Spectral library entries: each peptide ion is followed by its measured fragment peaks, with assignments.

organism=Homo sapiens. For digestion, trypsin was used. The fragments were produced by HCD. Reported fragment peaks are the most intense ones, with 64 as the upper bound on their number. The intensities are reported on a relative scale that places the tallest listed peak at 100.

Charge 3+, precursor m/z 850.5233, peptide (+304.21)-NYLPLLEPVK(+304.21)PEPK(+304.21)
110.07 -- 9
120.08 -- 6
136.08 -- 8 immonium Y
175.12 -- 5
183.15 -- 9 internal LP-CO
211.14 -- 11 internal LP
230.17 -- 24
232.18 -- 5
233.18 -- 8
305.21 -- 26 tag ion
324.23 -- 7 internal LPL
388.29 -- 22
396.73 -- 4
404.28 -- 6
419.26 -- 30 b1
420.27 -- 5
451.32 -- 15 y1
453.27 -- 11 internal PLLE
519.31 -- 4
530.36 -- 4 y2-H2O
548.37 -- 84 y2
554.33 -- 18 a2
560.37 -- 9
582.32 -- 61 b2
603.89 -- 11 y5++
629.43 -- 18 internal PVK(+304.21)
659.40 -- 8 y3-H2O
667.41 -- 20 a3
677.42 -- 4 y3
682.37 -- 13
695.40 -- 100 b3
701.95 -- 18 y7++
702.45 -- 24 y7++ isotope
758.47 -- 6 internal EPVK(+304.21)
774.47 -- 77 y4
781.44 -- 9
792.46 -- 6 b4
855.52 -- 10 internal PVK(+304.21)PE
877.55 -- 4 a5
888.55 -- 6 b10++
889.05 -- 11 b10++ isotope
905.54 -- 21 b5
909.50 -- 9
928.58 -- 10
970.56 -- 4
1008.57 -- 6
1018.63 -- 12 b6
1051.65 -- 4
1052.65 -- 4
1081.69 -- 13
1116.53 -- 8
1147.66 -- 18 b7
1148.67 -- 21 b7 isotope
1195.71 -- 6
1206.77 -- 7 y5
1207.78 -- 9 y5 isotope
1242.76 -- 6
1245.76 -- 5
1246.77 -- 7
1247.77 -- 8
1344.80 -- 4
1402.89 -- 9 y7
1403.90 -- 12 y7 isotope
1856.17 -- 4
Confidence: 99%